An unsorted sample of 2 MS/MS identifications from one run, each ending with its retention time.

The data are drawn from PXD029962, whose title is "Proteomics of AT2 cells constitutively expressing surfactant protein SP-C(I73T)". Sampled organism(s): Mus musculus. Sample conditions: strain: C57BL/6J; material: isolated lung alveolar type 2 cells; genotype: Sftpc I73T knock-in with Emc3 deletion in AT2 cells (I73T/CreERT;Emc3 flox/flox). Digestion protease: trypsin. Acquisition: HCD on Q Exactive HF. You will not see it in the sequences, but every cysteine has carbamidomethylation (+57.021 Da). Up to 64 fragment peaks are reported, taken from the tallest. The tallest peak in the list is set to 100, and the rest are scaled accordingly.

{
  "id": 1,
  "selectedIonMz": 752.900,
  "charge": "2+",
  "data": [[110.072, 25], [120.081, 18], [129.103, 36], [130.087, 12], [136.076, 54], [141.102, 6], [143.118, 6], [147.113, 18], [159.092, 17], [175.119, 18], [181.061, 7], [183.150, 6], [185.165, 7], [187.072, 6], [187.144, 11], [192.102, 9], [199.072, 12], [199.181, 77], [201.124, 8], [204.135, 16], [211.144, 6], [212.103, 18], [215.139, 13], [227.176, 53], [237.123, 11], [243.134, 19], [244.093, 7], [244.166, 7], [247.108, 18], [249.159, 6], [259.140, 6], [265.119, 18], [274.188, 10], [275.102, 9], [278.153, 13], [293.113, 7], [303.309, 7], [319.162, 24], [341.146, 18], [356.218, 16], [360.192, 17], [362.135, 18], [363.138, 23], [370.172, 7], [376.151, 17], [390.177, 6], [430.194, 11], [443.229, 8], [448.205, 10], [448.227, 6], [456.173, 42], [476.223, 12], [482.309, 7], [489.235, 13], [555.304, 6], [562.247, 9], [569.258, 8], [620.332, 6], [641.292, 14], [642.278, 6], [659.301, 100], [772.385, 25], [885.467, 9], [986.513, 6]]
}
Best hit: ILEYTLLPNEN[Deamidated]GK
ID confidence: 0.99
Other contenders: -
Peak labels:
  659.301 y6
  199.181 a2
  136.076 immonium Y
  227.176 b2
  456.173 int PNEN[Deamidated]
  129.103 y1-H2O
  772.385 y7
  319.162 y3
  243.134 int LE
  341.146 int PNE
  247.108 int YT-H2O
  212.103 int PN
  147.113 y1
  265.119 int YT
  356.218 b3
  204.135 y2
  641.292 y6-H2O
  215.139 int TL
  130.087 y1-NH3
  237.123 int YT-CO
  187.144 int TL-CO
  430.194 y4-H2O
  448.205 y4
  275.102 int EY-H2O
  562.247 y5
  885.467 y8
  244.093 int NE
  293.113 int EY
  620.332 b5
  183.150 int LP-CO
  642.278 y6-NH3
  986.513 y9
  211.144 int LP
Eluted at 93.9 min

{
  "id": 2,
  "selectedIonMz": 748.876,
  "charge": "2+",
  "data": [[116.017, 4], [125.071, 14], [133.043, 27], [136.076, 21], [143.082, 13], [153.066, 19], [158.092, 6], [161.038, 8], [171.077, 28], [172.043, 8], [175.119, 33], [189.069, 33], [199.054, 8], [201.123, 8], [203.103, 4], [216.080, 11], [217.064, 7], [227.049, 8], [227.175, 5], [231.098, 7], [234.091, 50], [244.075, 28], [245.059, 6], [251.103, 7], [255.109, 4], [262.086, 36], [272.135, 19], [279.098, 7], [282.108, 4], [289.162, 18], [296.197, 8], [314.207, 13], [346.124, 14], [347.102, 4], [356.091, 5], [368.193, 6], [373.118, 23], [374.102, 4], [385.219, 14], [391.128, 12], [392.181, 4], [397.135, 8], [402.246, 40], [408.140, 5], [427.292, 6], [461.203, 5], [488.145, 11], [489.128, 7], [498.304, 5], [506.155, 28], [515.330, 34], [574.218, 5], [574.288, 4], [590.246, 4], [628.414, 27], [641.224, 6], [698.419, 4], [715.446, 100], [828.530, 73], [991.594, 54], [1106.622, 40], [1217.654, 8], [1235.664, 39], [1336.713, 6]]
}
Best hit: CTEDYLSLILNR
ID confidence: 0.99
Other contenders: -
Peak labels:
  715.446 y6
  828.530 y7
  991.594 y8
  234.091 a2
  1106.622 y9
  402.246 y3
  1235.664 y10
  262.086 b2
  515.330 y4
  175.119 y1
  244.075 b2-H2O
  506.155 b4
  628.414 y5
  133.043 a1
  373.118 b3-H2O
  136.076 immonium Y
  272.135 y2-NH3
  289.162 y2
  346.124 int TED
  385.219 y3-NH3
  314.207 int LSL
  391.128 b3
  488.145 b4-H2O
  1217.654 y10-H2O
  296.197 int LSL-H2O
  201.123 int LS
  279.098 int DY
  251.103 int DY-CO
  231.098 int TE
  1336.713 y11
  158.092 y1-NH3
  427.292 int LSLI
  408.140 int EDY
  498.304 y4-NH3
  227.175 int LI
  203.103 int TE-CO
  392.181 int DYL
  698.419 y6-NH3
Eluted at 106.7 min